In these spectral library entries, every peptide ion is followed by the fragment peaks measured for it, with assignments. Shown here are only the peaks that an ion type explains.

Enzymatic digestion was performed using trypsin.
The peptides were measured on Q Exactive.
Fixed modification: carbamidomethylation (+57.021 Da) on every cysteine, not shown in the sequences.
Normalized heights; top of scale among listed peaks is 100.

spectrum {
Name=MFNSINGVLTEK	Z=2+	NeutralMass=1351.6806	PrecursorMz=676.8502
MZ RelativeIntensity label
104.05 41 imm(M)
120.08 62 imm(F)
129.10 41 y1-H2O
130.09 14 y1-NH3
147.11 21 y1
172.07 3 internal NG
173.13 5 internal SI-CO
184.07 4 internal NS-H2O
197.13 5 internal LT-H2O
201.12 3 internal SI
202.08 10 internal NS
203.10 2 internal TE-CO
215.14 3 internal LT
231.10 2 internal TE
251.12 100 a2
258.15 15 y2-H2O
262.12 11 internal FN
271.14 17 internal NGV
276.16 16 y2
279.12 24 b2
285.16 3 internal ING
297.16 6 internal NSI-H2O
315.16 3 internal NSI
331.14 9 internal FNS-H2O
349.15 3 internal FNS
377.20 29 y3
384.22 4 internal INGV
393.16 9 b3
462.18 3 b4-H2O
472.28 5 y4-H2O
490.29 27 y4
589.35 3 y5
646.37 19 y6
743.40 4 y7-NH3
760.42 28 y7
873.50 6 y8
960.55 6 y9
1074.58 11 y10
}
Reliability: 99%

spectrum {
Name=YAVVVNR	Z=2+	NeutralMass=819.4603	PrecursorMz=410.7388
MZ RelativeIntensity label
112.09 2 imm(R-NH3)
136.08 100 imm(Y)
143.12 4 internal AV-CO
158.09 3 y1-NH3
171.11 3 internal AV
171.15 10 internal VV-CO
175.12 16 y1
199.14 8 internal VV
207.11 42 a2
214.12 2 internal VN
235.11 24 b2
270.18 2 internal AVV
272.14 13 y2-NH3
289.16 4 y2
334.18 1 b3
371.20 5 y3-NH3
388.23 17 y3
470.27 2 y4-NH3
487.30 29 y4
586.37 39 y5
657.41 28 y6
}
Reliability: 99%

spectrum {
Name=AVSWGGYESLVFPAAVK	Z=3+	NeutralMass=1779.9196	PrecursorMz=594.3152
MZ RelativeIntensity label
102.05 16 imm(E)
115.05 4 internal GG
120.08 100 imm(F)
129.10 16 y1-H2O
130.09 13 y1-NH3
136.08 50 imm(Y)
141.10 6 internal PA-CO
143.12 69 a2
147.11 19 y1
159.09 47 imm(W)
169.10 23 internal PA
171.11 25 b2
173.13 14 internal SL-CO
187.11 8 internal VS
201.12 12 internal SL
219.15 19 internal VF-CO
240.13 69 b3-H2O
243.16 12 y5++
245.13 7 internal FP
246.18 6 y2
247.15 5 internal VF
258.14 9 b3
274.12 9 internal SW
293.11 5 internal YE
301.13 5 internal WGG
316.16 6 internal FPA
339.20 34 internal PAAV
387.20 15 internal FPAA
388.16 5 internal SWGG
388.26 8 y4
485.31 75 y5
632.38 58 y6
}
Reliability: 99%

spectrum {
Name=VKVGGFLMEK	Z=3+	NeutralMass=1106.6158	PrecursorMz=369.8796
MZ RelativeIntensity label
101.11 3 imm(K)
102.06 3 imm(E)
120.08 76 imm(F)
129.10 100 y1-H2O
130.09 35 y1-NH3
147.11 45 y1
210.16 4 b2-H2O
211.14 2 b2-NH3
214.12 9 internal VGG
228.17 3 b2
258.15 43 y2-H2O
262.12 9 internal GGF
276.16 28 y2
285.19 2 internal KVG
309.23 1 b3-H2O
342.21 5 b7-H2O++
361.19 7 internal VGGF
375.20 2 internal GGFL
407.20 40 y3
441.28 2 b5
472.25 2 b9-H2O++
520.28 9 y4
560.36 2 a6
588.35 7 b6
781.39 6 y7
880.46 2 y8
}
Reliability: 99%

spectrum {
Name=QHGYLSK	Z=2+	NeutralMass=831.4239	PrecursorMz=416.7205
MZ RelativeIntensity label
101.07 9 a1
101.11 6 imm(K)
110.07 49 imm(H)
129.10 100 y1-H2O
130.09 68 y1-NH3
136.08 12 imm(Y)
147.11 53 y1
167.09 2 internal HG-CO
195.09 13 internal HG
201.12 6 internal LS
216.13 20 y2-H2O
217.12 3 y2-NH3
234.15 66 y2
248.11 43 b2-H2O
249.10 77 b2-NH3
266.12 5 b2
305.14 14 b3-H2O
306.12 66 b3-NH3
323.15 4 b3
329.22 2 y3-H2O
334.18 6 internal GYL
347.23 19 y3
358.15 13 internal HGY
407.71 6 precursor-H2O++
408.21 8 precursor-NH3++
468.20 33 b4-H2O
469.19 38 b4-NH3
471.24 5 internal HGYL
486.21 2 b4
510.29 5 y4
549.30 1 y5-H2O
567.32 29 y5
581.28 10 b5-H2O
686.33 2 b6
704.37 18 y6
}
Reliability: 99%